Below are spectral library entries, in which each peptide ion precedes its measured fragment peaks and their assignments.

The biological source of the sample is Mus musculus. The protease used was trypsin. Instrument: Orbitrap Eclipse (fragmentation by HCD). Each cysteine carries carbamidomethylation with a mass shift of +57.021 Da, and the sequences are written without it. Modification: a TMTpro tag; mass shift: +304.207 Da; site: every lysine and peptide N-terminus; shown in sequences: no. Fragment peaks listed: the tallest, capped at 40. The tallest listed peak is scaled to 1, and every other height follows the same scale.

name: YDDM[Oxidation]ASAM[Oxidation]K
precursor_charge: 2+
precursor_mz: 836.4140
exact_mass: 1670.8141
mz: [772.415,804.415,698.332,1388.705,1383.686,451.320,583.305,440.283,230.170,534.357,1386.697,305.215,670.337,468.278,692.427,846.500,1382.687,605.395,1452.703,1447.685,1010.474,852.406,939.438,763.464,276.216,1450.695,796.904,961.527,781.369,1385.697,555.310,376.288,233.180,910.499,1093.511,1076.553,1446.685,1314.661,1025.525,795.410]
intensity: [1.00,0.60,0.33,0.22,0.20,0.20,0.20,0.18,0.17,0.16,0.15,0.15,0.15,0.14,0.13,0.12,0.12,0.11,0.11,0.11,0.10,0.10,0.10,0.09,0.09,0.09,0.08,0.08,0.08,0.08,0.08,0.07,0.07,0.07,0.07,0.06,0.06,0.06,0.05,0.05]
assignment: [null,"prec-CH4SO++","b3",null,null,"y1","b2","a1",null,"y2-CH4SO",null,"whole tag","a3","b1","y4-CH4SO",null,null,"y3-CH4SO",null,null,"b7-CH4SO","b5-CH4SO","b6-CH4SO","y5-CH4SO",null,null,null,null,"b4-CH4SO",null,"a2",null,null,"y6-CH4SO",null,null,null,null,"y7-CH4SO",null]
Certainty: very strong

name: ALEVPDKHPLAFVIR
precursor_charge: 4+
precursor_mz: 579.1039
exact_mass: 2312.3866
mz: [815.513,618.378,605.377,681.417,798.980,717.446,110.071,718.460,175.119,489.336,304.162,376.251,305.215,388.288,183.149,408.260,749.947,377.730,564.859,929.525,645.388,534.339,440.283,716.382,692.940,952.571,735.949,211.144,532.990,230.170,282.181,500.300,357.068,451.320,667.420,490.969,754.452,790.900,271.691,782.447]
intensity: [1.00,0.62,0.42,0.37,0.34,0.29,0.26,0.26,0.20,0.19,0.18,0.17,0.17,0.16,0.15,0.14,0.13,0.13,0.13,0.13,0.12,0.12,0.11,0.09,0.09,0.09,0.08,0.08,0.08,0.07,0.07,0.07,0.07,0.07,0.07,0.06,0.06,0.06,0.06,0.06]
assignment: ["y7","b3","y5","b7++","y11++","b4","Imm-H","y6","y1","b2",null,"b1","whole tag",null,"PL-CO internal","y7++","b8++",null,null,"b6","PDK internal","y4",null,null,"y9++","y8",null,"PL internal","y11+++",null,"PLA internal","b8+++",null,null,"KHP internal",null,null,null,null,"PDKH internal"]
Certainty: very strong

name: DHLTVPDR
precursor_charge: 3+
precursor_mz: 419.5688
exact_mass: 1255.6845
mz: [110.071,175.119,557.300,587.314,387.198,370.172,265.157,279.154,529.305,486.267,700.398,377.214,273.120,213.087,230.114,539.289,543.288,158.092,173.128,327.166,256.151,348.257,322.241,290.146,305.215,251.150,270.149,116.071,682.387,185.092,197.128,335.696,386.219,321.699,569.304,223.155,112.087,236.067,368.209,215.139]
intensity: [1.00,0.96,0.87,0.83,0.74,0.68,0.52,0.48,0.38,0.31,0.23,0.21,0.18,0.17,0.13,0.12,0.10,0.10,0.10,0.10,0.08,0.08,0.07,0.07,0.07,0.06,0.06,0.06,0.06,0.05,0.05,0.05,0.04,0.04,0.04,0.04,0.04,0.04,0.04,0.04]
assignment: ["Imm-H","y1","b2","y5","y3","y3-NH3",null,"b2++","a2","y4","y6","b4-H2O++","y2-NH3","PD internal",null,"b2-H2O",null,"y1-NH3",null,null,null,null,null,"y2","whole tag","HL internal","b2-H2O++",null,"y6-H2O","PD-CO internal","VP internal","b3++","b4++",null,"y5-H2O","HL-CO internal","Imm-R-NH3",null,null,"LT internal"]
Certainty: very strong

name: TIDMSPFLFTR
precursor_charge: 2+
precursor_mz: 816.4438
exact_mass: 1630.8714
mz: [998.510,1476.759,1471.740,1470.740,1474.751,299.061,355.069,852.444,634.372,1473.749,239.094,285.009,175.118,451.319,1226.621,359.027,406.261,167.055,1113.538,230.169,780.438,181.543,1402.714,305.214,834.433,608.086,765.412,1096.564,867.469,120.080,1459.737,1454.718,1453.722,367.136,225.042,807.436,245.128,358.212,136.075,286.009]
intensity: [1.00,0.77,0.70,0.50,0.46,0.35,0.34,0.30,0.28,0.27,0.25,0.24,0.23,0.21,0.19,0.18,0.17,0.17,0.16,0.15,0.15,0.14,0.14,0.14,0.14,0.14,0.14,0.13,0.13,0.12,0.11,0.11,0.11,0.10,0.09,0.09,0.09,0.09,0.08,0.08]
assignment: ["y8",null,null,null,null,null,null,"b5","b3",null,null,null,"y1",null,"y10",null,"b1",null,"y9",null,"y6",null,null,"whole tag","b5-H2O",null,"b4","b7","y7","Imm-F",null,null,null,null,null,"prec-H2O++",null,"PFL internal",null,null]
Certainty: very strong

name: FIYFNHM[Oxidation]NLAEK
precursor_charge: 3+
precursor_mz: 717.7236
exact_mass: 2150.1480
mz: [451.319,305.214,962.582,230.170,110.071,645.424,419.257,181.548,999.137,758.508,388.287,532.341,452.282,595.909,996.628,288.203,418.298,233.180,522.357,1279.685,120.081,728.429,1274.665,323.225,638.313,989.539,996.129,651.398,175.119,580.361,433.272,1277.673,136.075,697.946,736.489,565.366,1273.665,1840.139,424.287,691.412]
intensity: [1.00,0.79,0.77,0.72,0.64,0.47,0.42,0.38,0.37,0.36,0.36,0.35,0.31,0.30,0.30,0.29,0.28,0.27,0.25,0.25,0.24,0.24,0.21,0.21,0.20,0.20,0.19,0.19,0.17,0.17,0.17,0.17,0.16,0.16,0.16,0.15,0.14,0.13,0.13,0.12]
assignment: ["y1","whole tag",null,null,"Imm-H",null,null,null,null,null,null,null,"b1",null,null,null,null,null,null,null,"Imm-F","b3",null,null,null,"b5",null,"y3",null,"y2",null,null,"Imm-Y",null,null,"b2",null,null,"a1",null]
Certainty: very strong